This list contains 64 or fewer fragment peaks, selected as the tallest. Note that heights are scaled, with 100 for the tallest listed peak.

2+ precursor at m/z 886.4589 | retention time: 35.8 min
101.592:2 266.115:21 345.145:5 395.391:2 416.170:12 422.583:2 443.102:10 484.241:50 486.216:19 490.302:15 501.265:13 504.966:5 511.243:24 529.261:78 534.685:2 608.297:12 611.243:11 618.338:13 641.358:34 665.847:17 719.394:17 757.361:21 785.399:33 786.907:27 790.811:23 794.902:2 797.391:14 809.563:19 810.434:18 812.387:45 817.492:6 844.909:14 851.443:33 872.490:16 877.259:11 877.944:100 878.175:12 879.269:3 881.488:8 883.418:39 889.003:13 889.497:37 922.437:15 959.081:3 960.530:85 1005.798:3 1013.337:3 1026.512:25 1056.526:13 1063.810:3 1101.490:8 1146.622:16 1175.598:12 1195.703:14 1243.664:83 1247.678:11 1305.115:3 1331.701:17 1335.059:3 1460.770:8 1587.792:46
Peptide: AIQESPWAGLTELTQK
Match confidence: near certain
Calculated mass: 1770.9152 Da
Matched intensity: 55%
Backbone bonds with an ion: 8 of 15
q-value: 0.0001
Taxon: Periconia digitata
Observed mass: 1770.903 Da
Assigned peaks: 618.34 y5 | 719.39 y6 | 889.50 y8 | 960.53 y9 | 1146.62 y10 | 1243.66 y11 | 665.85 y12++ | 1587.79 y14 | 529.26 b5 | 812.39 b7 | 883.42 b8 | 785.40 y14-H2O++ | 511.24 b5-H2O | 608.30 b6-H2O | 922.44 b9-H2O | 501.27 a5 | 877.94 precursor-NH3++

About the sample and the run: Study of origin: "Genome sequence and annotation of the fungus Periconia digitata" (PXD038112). The specimen is from Periconia digitata. Experimental condition: strain: Y3 (CNCM I-4278); material: mycelium. The digesting enzyme was trypsin. Instrument | timsTOF Pro.